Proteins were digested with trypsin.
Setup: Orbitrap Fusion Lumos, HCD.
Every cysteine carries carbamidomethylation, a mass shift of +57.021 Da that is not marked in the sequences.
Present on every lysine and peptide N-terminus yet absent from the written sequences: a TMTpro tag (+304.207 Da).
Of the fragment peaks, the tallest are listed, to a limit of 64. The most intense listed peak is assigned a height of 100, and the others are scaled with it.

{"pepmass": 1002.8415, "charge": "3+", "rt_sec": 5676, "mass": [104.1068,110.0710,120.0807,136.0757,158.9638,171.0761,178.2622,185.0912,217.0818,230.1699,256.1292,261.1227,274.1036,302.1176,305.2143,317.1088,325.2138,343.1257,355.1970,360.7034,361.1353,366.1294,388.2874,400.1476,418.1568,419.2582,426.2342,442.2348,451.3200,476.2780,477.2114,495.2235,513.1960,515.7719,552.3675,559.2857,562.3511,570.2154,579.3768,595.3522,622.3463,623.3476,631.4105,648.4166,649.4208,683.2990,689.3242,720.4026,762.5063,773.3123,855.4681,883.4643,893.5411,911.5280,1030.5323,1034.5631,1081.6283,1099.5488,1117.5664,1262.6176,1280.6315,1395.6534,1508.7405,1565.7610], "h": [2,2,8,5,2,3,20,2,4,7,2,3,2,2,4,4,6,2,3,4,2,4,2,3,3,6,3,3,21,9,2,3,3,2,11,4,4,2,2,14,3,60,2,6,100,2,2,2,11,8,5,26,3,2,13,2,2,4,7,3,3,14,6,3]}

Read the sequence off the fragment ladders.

Precursor neutral mass is 3005.503 Da (m/z 1002.8415, charge state 3+).

y series | from C-terminus | start H2O + H+ (19.018):
y1 451.3200: +432.3022 = K(+304.21)
y2 552.3675: +101.0475 = T
y3 649.4208: +97.0533 = P
y4 762.5063: +113.0855 = L/I
y5 893.5411: +131.0348 = M
y7 1081.6283: +188.0872 = perhaps S + T (order unknown)
Step from the final y ion to the whole peptide (MH+): 1924.88 = an unread stretch

In the b series, reading runs from the N-terminus and begins at a proton (1.007):
b1 419.2582: +418.2509 = N with the terminal +304.21
b2 476.2780: +57.0198 = G
b3 623.3476: +147.0696 = F
b4 720.4026: +97.0550 = P
b5 883.4643: +163.0617 = Y
b6 1030.5323: +147.0680 = F
b7 1117.5664: +87.0341 = S
b8 1280.6315: +163.0651 = Y
b9 1395.6534: +115.0219 = D
b10 1508.7405: +113.0871 = L/I
b11 1565.7610: +57.0205 = G

b 1565.7610 plus y 1081.6283 differs from the neutral mass plus two protons by 360.13 = an unread stretch

That gives NGFPYFSYDLG<gap 360.13><gap 188.0872>MLPTK; these steps do not settle the rest. L = Leu or Ile.

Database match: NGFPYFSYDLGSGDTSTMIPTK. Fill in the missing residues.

SGDT accounts for the 360.13 gap (calc. 360.128).
ST accounts for the 188.0872 gap (calc. 188.080).
Total: 3005.498 Da calculated, 3005.503 Da from the precursor.

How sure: firm, 99%
Matched peaks:
* 451.3200 = y1
* 552.3675 = y2
* 649.4208 = y3
* 325.2138 = y3^2+
* 762.5063 = y4
* 893.5411 = y5
* 1081.6283 = y7
* 419.2582 = b1
* 476.2780 = b2
* 623.3476 = b3
* 720.4026 = b4
* 883.4643 = b5
* 1030.5323 = b6
* 1117.5664 = b7
* 1280.6315 = b8
* 1395.6534 = b9
* 1508.7405 = b10
* 1565.7610 = b11
* 631.4105 = y3-H2O
* 1099.5488 = b7-H2O
* 1262.6176 = b8-H2O
* 595.3522 = a3
* 855.4681 = a5
* 217.0818 = int DT
* 261.1227 = int PY
* 274.1036 = int GDT
* 317.1088 = int GSGD
* 361.1353 = int SGDT
* 366.1294 = int SYD
* 495.2235 = int PYFS
* 513.1960 = int FSYD
* 773.3123 = int PYFSYD
* 120.0807 = immonium F
* 136.0757 = immonium Y
* 305.2143 = cleaved tag